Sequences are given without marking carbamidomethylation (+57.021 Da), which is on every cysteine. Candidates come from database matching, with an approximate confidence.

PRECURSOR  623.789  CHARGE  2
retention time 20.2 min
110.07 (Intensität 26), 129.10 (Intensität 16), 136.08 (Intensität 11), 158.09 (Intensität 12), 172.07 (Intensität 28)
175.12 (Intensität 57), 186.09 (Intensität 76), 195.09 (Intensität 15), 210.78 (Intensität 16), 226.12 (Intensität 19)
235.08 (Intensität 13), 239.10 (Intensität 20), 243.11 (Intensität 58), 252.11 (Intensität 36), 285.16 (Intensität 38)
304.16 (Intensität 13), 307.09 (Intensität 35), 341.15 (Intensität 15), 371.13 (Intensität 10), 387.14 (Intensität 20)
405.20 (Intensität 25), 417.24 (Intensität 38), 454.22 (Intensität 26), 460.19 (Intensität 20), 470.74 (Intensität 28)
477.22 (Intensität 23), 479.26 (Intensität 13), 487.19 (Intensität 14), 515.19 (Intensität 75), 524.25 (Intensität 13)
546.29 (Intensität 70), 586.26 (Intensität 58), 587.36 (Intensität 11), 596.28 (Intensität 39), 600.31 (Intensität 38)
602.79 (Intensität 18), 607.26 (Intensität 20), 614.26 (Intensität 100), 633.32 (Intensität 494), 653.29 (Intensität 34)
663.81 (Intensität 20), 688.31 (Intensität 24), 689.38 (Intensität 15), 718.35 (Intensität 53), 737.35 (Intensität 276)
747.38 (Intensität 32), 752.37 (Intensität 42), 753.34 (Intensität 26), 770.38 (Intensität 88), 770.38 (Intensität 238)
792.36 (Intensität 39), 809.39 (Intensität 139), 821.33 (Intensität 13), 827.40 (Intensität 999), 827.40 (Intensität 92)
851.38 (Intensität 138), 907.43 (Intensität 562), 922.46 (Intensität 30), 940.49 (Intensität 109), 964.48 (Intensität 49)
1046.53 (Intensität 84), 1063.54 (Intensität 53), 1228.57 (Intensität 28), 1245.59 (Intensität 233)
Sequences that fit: {"(+27.99)-YDIGHSEIER": "90%"}
Formula: C53H79N15O20; Calculated mass: 1245.5626 Da; Bond coverage: 8 of 9; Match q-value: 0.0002; Protein match: Uncharacterized protein (CHLRE_05g234637v5, A8JE07); Location: 79-88; Taxon: Chlamydomonas reinhardtii; Observed mass: 1245.563 Da
Peak labels:
110.07 (Intensität 26) = immonium H, 129.10 (Intensität 16) = unknown, 136.08 (Intensität 11) = immonium Y, 158.09 (Intensität 12) = y1-NH3, 172.07 (Intensität 28) = unknown
175.12 (Intensität 57) = y1, 186.09 (Intensität 76) = unknown, 195.09 (Intensität 15) = internal GH, 210.78 (Intensität 16) = unknown, 226.12 (Intensität 19) = unknown
235.08 (Intensität 13) = unknown, 239.10 (Intensität 20) = unknown, 243.11 (Intensität 58) = unknown, 252.11 (Intensität 36) = unknown, 285.16 (Intensität 38) = unknown
304.16 (Intensität 13) = y2, 307.09 (Intensität 35) = b2, 341.15 (Intensität 15) = unknown, 371.13 (Intensität 10) = unknown, 387.14 (Intensität 20) = unknown
405.20 (Intensität 25) = y7-H2O++, 417.24 (Intensität 38) = y3, 454.22 (Intensität 26) = unknown, 460.19 (Intensität 20) = unknown, 470.74 (Intensität 28) = y8++
477.22 (Intensität 23) = unknown, 479.26 (Intensität 13) = unknown, 487.19 (Intensität 14) = unknown, 515.19 (Intensität 75) = unknown, 524.25 (Intensität 13) = unknown
546.29 (Intensität 70) = y4, 586.26 (Intensität 58) = a5, 587.36 (Intensität 11) = unknown, 596.28 (Intensität 39) = unknown, 600.31 (Intensität 38) = unknown
602.79 (Intensität 18) = unknown, 607.26 (Intensität 20) = unknown, 614.26 (Intensität 100) = b5, 633.32 (Intensität 494) = y5, 653.29 (Intensität 34) = unknown
663.81 (Intensität 20) = unknown, 688.31 (Intensität 24) = unknown, 689.38 (Intensität 15) = unknown, 718.35 (Intensität 53) = unknown, 737.35 (Intensität 276) = unknown
747.38 (Intensität 32) = unknown, 752.37 (Intensität 42) = y6-H2O, 753.34 (Intensität 26) = y6-NH3, 770.38 (Intensität 88) = unknown, 770.38 (Intensität 238) = y6
792.36 (Intensität 39) = unknown, 809.39 (Intensität 139) = y7-H2O, 821.33 (Intensität 13) = unknown, 827.40 (Intensität 999) = y7, 827.40 (Intensität 92) = unknown
851.38 (Intensität 138) = unknown, 907.43 (Intensität 562) = unknown, 922.46 (Intensität 30) = y8-H2O, 940.49 (Intensität 109) = y8, 964.48 (Intensität 49) = unknown
1046.53 (Intensität 84) = unknown, 1063.54 (Intensität 53) = unknown, 1228.57 (Intensität 28) = unknown, 1245.59 (Intensität 233) = unknown

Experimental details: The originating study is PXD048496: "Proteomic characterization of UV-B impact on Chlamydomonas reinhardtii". The biological source of the sample is Chlamydomonas reinhardtii. The digest was prepared with trypsin. Data acquired on Q Exactive HF.